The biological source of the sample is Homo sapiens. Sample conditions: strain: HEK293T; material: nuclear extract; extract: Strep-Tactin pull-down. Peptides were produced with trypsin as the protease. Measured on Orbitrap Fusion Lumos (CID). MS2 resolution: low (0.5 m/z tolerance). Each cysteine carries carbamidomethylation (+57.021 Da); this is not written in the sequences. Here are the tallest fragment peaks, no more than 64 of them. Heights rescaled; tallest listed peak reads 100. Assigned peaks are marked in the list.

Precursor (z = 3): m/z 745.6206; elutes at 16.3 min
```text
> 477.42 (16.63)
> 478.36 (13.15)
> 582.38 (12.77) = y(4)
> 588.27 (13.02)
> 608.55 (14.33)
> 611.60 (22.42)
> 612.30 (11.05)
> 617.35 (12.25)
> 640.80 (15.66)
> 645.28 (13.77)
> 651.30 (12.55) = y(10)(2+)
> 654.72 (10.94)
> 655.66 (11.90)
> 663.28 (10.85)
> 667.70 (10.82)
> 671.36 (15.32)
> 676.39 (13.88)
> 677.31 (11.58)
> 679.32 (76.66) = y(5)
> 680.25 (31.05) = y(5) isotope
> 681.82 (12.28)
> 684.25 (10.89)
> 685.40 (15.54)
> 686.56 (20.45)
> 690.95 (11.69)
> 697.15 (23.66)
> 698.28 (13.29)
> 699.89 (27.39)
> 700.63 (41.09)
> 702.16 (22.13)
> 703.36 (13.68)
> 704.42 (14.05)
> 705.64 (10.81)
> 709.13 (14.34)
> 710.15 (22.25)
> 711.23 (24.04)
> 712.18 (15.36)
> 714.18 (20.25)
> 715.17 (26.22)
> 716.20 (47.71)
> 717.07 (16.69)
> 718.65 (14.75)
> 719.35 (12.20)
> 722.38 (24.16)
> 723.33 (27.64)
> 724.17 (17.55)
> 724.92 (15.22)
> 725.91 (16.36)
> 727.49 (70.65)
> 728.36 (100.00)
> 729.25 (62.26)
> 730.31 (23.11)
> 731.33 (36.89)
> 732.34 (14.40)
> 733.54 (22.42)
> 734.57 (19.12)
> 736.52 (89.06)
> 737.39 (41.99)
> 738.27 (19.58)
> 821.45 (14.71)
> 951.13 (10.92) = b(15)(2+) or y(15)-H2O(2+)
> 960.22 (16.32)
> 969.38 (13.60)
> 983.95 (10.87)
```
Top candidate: CRPSCCISSCCKPSCCR
Probability correct: 60%
Lower-ranked matches: none